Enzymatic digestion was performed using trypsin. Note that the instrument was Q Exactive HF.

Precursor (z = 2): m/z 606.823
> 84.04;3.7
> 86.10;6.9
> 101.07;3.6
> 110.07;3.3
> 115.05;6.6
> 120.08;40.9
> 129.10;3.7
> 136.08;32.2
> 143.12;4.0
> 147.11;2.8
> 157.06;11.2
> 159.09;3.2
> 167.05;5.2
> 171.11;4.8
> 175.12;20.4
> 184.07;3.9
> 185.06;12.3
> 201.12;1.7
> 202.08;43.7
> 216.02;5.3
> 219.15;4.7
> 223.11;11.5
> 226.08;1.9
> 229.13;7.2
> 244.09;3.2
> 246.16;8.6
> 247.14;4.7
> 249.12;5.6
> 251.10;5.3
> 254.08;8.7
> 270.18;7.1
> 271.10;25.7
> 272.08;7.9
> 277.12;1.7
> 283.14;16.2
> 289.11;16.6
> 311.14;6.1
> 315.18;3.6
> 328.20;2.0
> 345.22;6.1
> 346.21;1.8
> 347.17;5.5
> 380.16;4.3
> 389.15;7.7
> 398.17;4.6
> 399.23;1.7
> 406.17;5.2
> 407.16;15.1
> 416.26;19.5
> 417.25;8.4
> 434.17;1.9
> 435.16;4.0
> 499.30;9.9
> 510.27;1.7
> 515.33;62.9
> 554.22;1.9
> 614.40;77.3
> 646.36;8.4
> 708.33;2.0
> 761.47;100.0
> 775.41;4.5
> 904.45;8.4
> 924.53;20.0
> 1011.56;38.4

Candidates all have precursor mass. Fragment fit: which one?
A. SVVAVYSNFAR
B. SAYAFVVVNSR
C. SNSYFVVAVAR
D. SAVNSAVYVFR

C - SNSYFVVAVAR. Matches among the b and y ions: 2 for A, 1 for B, 11 for C and 1 for D.

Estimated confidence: 99%
Marked peaks: 175.12: y(1), 246.16: y(2), 345.22: y(3), 416.26: y(4), 515.33: y(5), 614.40: y(6), 761.47: y(7), 924.53: y(8), 1011.56: y(9), 202.08: b(2), 289.11: b(3), 229.13: y(2)-17, 328.20: y(3)-17, 399.23: y(4)-17, 184.07: b(2)-18, 185.06: b(2)-17, 271.10: b(3)-18, 272.08: b(3)-17, 434.17: b(4)-18, 143.12: int(VA-28), 171.11: int(VA), 219.15: int(FV-28), 223.11: int(SY-28), 247.14: int(FV), 251.10: int(SY), 270.18: int(VVA), 283.14: int(YF-28), 311.14: int(YF), 346.21: int(FVV), 380.16: int(SYF-18), 398.17: int(SYF), 120.08: F immonium, 136.08: Y immonium